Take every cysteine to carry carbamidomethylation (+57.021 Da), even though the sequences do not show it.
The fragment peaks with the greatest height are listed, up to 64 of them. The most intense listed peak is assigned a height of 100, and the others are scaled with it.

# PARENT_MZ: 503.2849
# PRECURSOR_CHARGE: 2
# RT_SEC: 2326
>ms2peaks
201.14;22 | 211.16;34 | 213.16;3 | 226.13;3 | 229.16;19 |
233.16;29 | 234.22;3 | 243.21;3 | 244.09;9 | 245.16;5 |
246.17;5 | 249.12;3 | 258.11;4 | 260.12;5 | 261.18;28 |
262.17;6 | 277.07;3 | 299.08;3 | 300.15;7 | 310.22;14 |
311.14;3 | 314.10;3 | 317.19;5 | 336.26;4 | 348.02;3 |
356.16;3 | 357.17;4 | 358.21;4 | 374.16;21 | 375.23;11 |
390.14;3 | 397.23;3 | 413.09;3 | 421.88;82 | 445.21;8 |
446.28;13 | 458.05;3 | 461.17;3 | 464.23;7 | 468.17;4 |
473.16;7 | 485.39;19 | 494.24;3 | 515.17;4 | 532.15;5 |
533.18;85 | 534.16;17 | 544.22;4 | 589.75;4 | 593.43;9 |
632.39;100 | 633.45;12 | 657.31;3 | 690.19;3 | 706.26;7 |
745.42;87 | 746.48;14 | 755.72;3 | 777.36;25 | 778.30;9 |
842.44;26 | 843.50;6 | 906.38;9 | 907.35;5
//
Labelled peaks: 317.19 y3 +AVK | 464.23 y4 +F | 593.43 y5 +E | 706.26 y6 +I | 777.36 y7 +A | 906.38 y8 +E | 229.16 b2 +VE | 413.09 b4 +AI | 446.28 y4-H2O | 211.16 b2-H2O | 201.14 a2 | 778.30 y7 isotope | 907.35 y8 isotope
Potential peptides:
1. VEAIEFAVK [highly likely, 90%]
Mods: none
Theoretical neutral mass: 1004.5542 Da
Error: +1.0 ppm
Share of listed intensity explained: 19%
Protein match: Putative pyruvate, phosphate dikinase regulatory protein (yqfL, P54470)
Location: 124-132
Species: Bacillus subtilis
Precursor neutral mass: 1004.555 Da
Order taken from the database: A7-K9

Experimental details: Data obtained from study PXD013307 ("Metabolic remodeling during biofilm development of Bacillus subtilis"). The material is from Bacillus subtilis subsp. subtilis NCIB 3610 = ATCC 6051 = DSM 10. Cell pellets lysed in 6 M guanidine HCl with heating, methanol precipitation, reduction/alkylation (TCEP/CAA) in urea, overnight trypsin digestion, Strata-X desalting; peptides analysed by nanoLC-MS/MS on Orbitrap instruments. Digestion enzyme: trypsin. Peptide fragmentation: HCD. Fragments were measured at unit resolution, so match them within 0.5 m/z.